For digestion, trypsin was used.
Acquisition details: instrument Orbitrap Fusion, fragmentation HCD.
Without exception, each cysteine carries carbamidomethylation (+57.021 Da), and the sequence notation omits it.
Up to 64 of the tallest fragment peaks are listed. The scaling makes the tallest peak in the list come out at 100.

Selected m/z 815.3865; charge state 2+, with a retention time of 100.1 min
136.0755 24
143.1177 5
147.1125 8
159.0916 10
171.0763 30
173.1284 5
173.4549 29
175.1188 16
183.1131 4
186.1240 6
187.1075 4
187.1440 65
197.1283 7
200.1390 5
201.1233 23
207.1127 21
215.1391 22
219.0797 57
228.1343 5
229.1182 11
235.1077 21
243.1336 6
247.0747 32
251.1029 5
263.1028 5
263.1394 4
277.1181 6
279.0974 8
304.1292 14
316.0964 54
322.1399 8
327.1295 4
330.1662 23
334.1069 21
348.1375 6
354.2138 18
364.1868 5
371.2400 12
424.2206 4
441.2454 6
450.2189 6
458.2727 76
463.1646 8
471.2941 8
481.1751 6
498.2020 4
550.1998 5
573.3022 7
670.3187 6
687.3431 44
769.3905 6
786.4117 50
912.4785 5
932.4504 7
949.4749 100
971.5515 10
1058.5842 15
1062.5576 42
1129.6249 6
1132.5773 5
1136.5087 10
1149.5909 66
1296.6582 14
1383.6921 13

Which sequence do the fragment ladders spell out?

The neutral mass of the precursor (m/z 815.3865, 2+) is 1628.758 Da.

y series | from C-terminus | start H2O + H+ (19.018):
y1 175.1188: +156.1010 = R
y3 371.2400: +196.1212 = a gap, perhaps P + V
y4 458.2727: +87.0327 = S
y5 573.3022: +115.0295 = D
y6 687.3431: +114.0409 = N
y7 786.4117: +99.0686 = V
y8 949.4749: +163.0632 = Y
y9 1062.5576: +113.0827 = L/I
y10 1149.5909: +87.0333 = S
y11 1296.6582: +147.0673 = F
y12 1383.6921: +87.0339 = S
Gap from the last y ion to MH+: 246.07 = a gap, perhaps D + M

In the b series, reading runs from the N-terminus and begins at a proton (1.007):
b2 247.0747: +246.0674 = a gap, perhaps D + M
b3 334.1069: +87.0322 = S
b4 481.1751: +147.0682 = F

What the steps support is [gap 246.0674]SFSLYVNDS[gap 196.1212]R; they leave the rest open. I and L are not distinguished.

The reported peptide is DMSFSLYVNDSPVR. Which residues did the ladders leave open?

Gap 246.0674 -> DM (246.067)
Gap 196.1212 -> PV (196.121)
The peptide's calculated mass is 1628.750 Da.

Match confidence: 99%
Fragment assignments: 136.0755: Y immonium, 173.1284: int SL-28, 175.1188: y1, 183.1131: int SL-18, 197.1283: int PV, 201.1233: int SL, 207.1127: int SF-28, 219.0797: a2, 235.1077: int SF, 247.0747: b2, 263.1394: int YV, 304.1292: int SFS-18, 316.0964: b3-18, 322.1399: int SFS, 334.1069: b3, 354.2138: y3-17, 364.1868: int SLY, 371.2400: y3, 441.2454: y4-17, 458.2727: y4, 463.1646: b4-18, 481.1751: b4, 550.1998: b5-18, 573.3022: y5, 670.3187: y6-17, 687.3431: y6, 769.3905: y7-17, 786.4117: y7, 932.4504: y8-17, 949.4749: y8, 1062.5576: y9, 1149.5909: y10, 1296.6582: y11, 1383.6921: y12